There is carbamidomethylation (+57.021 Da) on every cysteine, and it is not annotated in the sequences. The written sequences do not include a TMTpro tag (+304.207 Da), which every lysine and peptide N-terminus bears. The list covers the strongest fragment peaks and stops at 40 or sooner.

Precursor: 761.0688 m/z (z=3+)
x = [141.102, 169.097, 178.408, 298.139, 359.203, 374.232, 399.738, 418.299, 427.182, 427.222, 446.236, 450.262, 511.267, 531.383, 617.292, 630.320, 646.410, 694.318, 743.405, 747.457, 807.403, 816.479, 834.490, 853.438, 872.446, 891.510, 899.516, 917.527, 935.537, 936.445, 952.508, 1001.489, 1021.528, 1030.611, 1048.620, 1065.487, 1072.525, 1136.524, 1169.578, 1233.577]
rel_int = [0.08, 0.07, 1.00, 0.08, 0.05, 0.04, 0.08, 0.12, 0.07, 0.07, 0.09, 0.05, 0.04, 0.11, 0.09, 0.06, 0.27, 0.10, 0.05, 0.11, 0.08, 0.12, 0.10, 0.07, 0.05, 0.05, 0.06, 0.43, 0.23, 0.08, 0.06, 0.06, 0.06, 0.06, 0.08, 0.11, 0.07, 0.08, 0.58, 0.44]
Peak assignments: 359.203 y3 +PSR; 446.236 y4 +S; 694.318 y6 +TM[Oxidation]; 807.403 y7 +L; 936.445 y8 +E; 1065.487 y9 +E; 1136.524 y10 +A; 1233.577 y11 +P; 617.292 y11^2; 418.299 b1 +L; 531.383 b2 +L; 646.410 b3 +D; 747.457 b4 +T; 834.490 b5 +S; 935.537 b6 +T; 1048.620 b7 +I; 630.320 y6-CH4SO; 743.405 y7-CH4SO; 872.446 y8-CH4SO; 1001.489 y9-CH4SO; 1072.525 y10-CH4SO; 1169.578 y11-CH4SO; 816.479 b5-H2O; 917.527 b6-H2O; 1030.611 b7-H2O; 141.102 int PA-CO; 169.097 int PA; 298.139 int PAE; 427.182 int PAEE
Putative peptide: LLDTSTIPAEELTM[Oxidation]SPSR (confident)
Mods: oxidation on M14 | Theoretical neutral mass: 2280.1844 Da | Precursor mass error: +0.1 ppm | Share of listed intensity explained: 71% | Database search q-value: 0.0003 | Source protein: STE20-related kinase adapter protein alpha (STRADA, Q7RTN6) | Neutral mass: 2280.185 Da | Order not fixed by the main ion series: T13-M14, P16-R18

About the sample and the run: The sample was obtained from Homo sapiens. The study asks whether O-acetyl-ADP-ribose, a byproduct of sirtuin deacetylation, and related metabolites bind proteins. HCT116 cell lysates were treated with water or each metabolite, heated over a temperature gradient, and the soluble proteome was quantified in one TMTpro multiplex using a proteome integral solubility (PISA) assay. The runs are basic reversed-phase fractions of that single multiplex. Sample details: strain: HCT116; material: cell lysate; extract: soluble fraction after 48-58 °C heat gradient; multiplexed treatments: water control, O-acetyl-ADP-ribose, ADP-ribose, nicotinamide, NAD, AMP (1 mM each). Peptides were generated by digestion with trypsin. Measured on Orbitrap Fusion Lumos (HCD).